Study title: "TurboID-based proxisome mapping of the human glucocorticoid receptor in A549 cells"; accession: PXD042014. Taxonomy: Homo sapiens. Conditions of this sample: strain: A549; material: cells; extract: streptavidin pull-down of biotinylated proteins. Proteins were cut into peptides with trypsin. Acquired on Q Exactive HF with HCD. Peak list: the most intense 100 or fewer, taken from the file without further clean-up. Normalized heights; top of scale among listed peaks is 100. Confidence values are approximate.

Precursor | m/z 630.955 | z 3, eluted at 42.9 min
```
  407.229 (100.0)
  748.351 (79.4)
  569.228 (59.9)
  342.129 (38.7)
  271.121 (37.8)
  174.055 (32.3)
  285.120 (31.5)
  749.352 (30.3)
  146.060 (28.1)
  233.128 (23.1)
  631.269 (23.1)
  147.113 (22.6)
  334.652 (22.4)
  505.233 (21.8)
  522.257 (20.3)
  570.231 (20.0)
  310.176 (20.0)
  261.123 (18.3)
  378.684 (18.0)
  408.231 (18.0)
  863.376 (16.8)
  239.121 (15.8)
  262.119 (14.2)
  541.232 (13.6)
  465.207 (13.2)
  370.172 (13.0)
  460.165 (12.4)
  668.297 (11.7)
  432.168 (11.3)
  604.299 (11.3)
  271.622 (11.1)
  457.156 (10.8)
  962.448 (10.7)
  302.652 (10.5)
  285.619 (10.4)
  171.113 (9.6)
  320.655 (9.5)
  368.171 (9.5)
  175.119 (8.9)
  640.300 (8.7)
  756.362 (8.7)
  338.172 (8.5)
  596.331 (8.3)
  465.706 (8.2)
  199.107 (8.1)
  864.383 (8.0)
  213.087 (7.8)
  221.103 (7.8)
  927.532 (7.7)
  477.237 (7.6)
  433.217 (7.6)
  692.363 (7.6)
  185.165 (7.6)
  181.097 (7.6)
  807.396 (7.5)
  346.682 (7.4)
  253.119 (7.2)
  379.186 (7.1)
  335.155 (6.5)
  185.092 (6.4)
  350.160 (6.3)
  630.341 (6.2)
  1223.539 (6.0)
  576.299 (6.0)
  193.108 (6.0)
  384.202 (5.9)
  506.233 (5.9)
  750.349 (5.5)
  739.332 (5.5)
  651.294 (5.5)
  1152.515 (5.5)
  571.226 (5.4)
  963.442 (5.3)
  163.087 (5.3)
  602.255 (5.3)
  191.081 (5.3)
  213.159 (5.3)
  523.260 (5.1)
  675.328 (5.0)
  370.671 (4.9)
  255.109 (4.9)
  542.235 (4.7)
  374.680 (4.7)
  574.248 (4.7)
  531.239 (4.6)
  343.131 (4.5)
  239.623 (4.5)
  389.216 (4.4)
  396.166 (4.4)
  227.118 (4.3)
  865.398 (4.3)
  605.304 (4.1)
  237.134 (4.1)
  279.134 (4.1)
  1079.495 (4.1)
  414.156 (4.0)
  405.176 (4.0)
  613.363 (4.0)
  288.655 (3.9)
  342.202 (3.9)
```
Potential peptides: {"HM[Oxidation]FHVAW[Trp->Kynurenin]VDPEDPYK": "90%"}
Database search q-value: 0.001 | Species: Homo sapiens | Order not fixed by the main ion series: H1-F3
Marked peaks: y1+ at 147.113 | int(VA) at 171.113 | int(DP-CO) at 185.092 | int(DP) at 213.087 | b2-CH4SO+ at 221.103 | int(PY-CO) at 233.128 | int(HV) at 237.134 | y4-NH3++ at 253.119 | int(PY) at 261.123 | int(AW[Trp->Kynurenin]) at 262.119 | b4++ at 285.120 | b4++ isotope at 285.619 | y2+ at 310.176 | b5++ at 334.652 | b5++ isotope at 335.155 | int(DPE) at 342.129 | int(DPE) isotope at 343.131 | b3-CH4SO+ at 368.171 | b6++ at 370.172 | b6++ isotope at 370.671 | y6++ at 374.680 | int(FHV) at 384.202 | y3-H2O+ at 389.216 | int(W[Trp->Kynurenin]VD) at 405.176 | y3+ at 407.229 | y3+ isotope at 408.231 | b3-H2O+ at 414.156 | b3+ at 432.168 | int(DPED) at 457.156 | b7++ at 465.207 | b7++ isotope at 465.706 | y4-NH3+ at 505.233 | y4-NH3+ isotope at 506.233 | y4+ at 522.257 | y4+ isotope at 523.260 | int(M[Oxidation]FHV) at 531.239 | a4+ at 541.232 | a4+ isotope at 542.235 | b4+ at 569.228 | b4+ isotope at 570.231 | b5-CH4SO+ at 604.299 | b5-CH4SO+ isotope at 605.304 | a5+ at 640.300 | y5+ at 651.294 | b5+ at 668.297 | b6+ at 739.332 | y6+ at 748.351 | y6+ isotope at 749.352 | y6+ 2nd isotope at 750.349 | y7+ at 863.376 | y7+ isotope at 864.383 | y8+ at 962.448 | y9+ at 1152.515